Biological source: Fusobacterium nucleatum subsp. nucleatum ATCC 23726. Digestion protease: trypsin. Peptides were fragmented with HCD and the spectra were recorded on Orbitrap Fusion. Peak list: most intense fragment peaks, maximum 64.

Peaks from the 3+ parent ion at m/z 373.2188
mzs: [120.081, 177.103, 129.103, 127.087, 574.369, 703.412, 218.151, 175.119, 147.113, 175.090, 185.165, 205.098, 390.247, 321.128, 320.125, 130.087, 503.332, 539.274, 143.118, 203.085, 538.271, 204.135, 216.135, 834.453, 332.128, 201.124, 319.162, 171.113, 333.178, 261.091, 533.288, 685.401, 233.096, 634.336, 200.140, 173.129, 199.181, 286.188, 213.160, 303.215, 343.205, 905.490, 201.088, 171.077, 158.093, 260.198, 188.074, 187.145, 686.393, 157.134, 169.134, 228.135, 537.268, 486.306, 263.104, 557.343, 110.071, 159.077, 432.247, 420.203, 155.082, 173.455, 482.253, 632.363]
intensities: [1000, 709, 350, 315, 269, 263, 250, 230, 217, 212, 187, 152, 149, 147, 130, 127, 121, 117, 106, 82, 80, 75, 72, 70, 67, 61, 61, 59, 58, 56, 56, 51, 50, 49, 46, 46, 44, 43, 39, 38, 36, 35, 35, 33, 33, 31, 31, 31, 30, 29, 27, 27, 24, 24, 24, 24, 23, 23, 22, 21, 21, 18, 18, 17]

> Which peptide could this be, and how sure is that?
IVAMEALSKR
ID confidence: very likely, 85%
Alternatives: LVAMEALSKR - long shot, 15%
The I/L forms fit the peaks equally well.

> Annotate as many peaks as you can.
ion	m/z
y5	574.369
y6	703.412
y1	175.119
a2	185.165
y3	390.247
y4	503.332
y7	834.453
internal AME	332.128
y6-H2O	685.401
y2-NH3	286.188
b2	213.160
y2	303.215
y6-H2O 2+	343.205
y8	905.490
y1-NH3	158.093
y4-NH3	486.306
y5-NH3	557.343

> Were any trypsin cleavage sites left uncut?
Missed sites: 1, after K9.

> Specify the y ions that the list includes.
y1, y2, y3, y4, y5, y6, y7 and y8.